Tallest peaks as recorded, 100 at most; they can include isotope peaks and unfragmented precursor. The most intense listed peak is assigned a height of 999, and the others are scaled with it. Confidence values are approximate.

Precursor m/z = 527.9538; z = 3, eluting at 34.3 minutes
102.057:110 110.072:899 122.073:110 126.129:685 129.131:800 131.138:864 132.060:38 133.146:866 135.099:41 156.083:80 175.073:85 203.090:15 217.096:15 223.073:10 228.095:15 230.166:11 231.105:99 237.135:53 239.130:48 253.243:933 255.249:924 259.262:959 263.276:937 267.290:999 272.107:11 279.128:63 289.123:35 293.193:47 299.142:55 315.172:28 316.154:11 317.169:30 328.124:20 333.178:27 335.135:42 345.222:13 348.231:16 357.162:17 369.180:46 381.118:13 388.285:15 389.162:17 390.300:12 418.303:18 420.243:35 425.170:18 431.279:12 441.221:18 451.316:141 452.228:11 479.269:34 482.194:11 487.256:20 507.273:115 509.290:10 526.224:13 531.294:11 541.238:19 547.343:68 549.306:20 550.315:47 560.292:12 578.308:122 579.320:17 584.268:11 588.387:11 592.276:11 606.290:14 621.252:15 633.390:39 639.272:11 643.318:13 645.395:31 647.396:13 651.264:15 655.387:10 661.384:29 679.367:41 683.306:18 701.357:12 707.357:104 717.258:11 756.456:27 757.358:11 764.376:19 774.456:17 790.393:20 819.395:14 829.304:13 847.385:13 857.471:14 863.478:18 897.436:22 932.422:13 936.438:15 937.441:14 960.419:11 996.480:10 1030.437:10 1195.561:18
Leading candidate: [TMTpro]-DSAETEGHK[TMTpro]
Estimated confidence: very likely, 90%
Modifications: a TMTpro tag on the N-terminus and a TMTpro tag on K9 | Formula: C54[13C]14H110N14[15N]4O24 | Calculated mass: 1580.8291 Da | Precursor mass error: +6.6 ppm | Bond coverage: 8 of 8 | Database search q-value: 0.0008 | Measured neutral mass: 1580.840 Da | Order not shown by the fragments: none
Assignments: 110.072: H immonium; 126.129: tag reporter; 129.131: tag reporter; 131.138: tag reporter; 133.146: tag reporter; 420.243: b1; 451.316: y1; 479.269: a2; 507.273: b2; 550.315: a3; 560.292: b3-18; 578.308: b3; 588.387: y2; 645.395: y3; 707.357: b4; 774.456: y4; 790.393: b5-18; 857.471: y5-18

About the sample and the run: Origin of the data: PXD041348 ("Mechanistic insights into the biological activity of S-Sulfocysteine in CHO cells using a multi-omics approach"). Species: Cricetulus griseus. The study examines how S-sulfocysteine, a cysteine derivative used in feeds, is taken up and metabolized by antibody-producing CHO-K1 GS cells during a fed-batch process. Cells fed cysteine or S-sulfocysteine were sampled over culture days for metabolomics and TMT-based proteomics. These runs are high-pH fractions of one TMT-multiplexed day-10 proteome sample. The sample: run type: fraction series; strain: CHO-K1 GS; material: cells; extract: tryptic peptides, high pH reversed-phase fraction; fraction: fraction 1. Protease for the digest: trypsin. The instrument used was timsTOF Pro.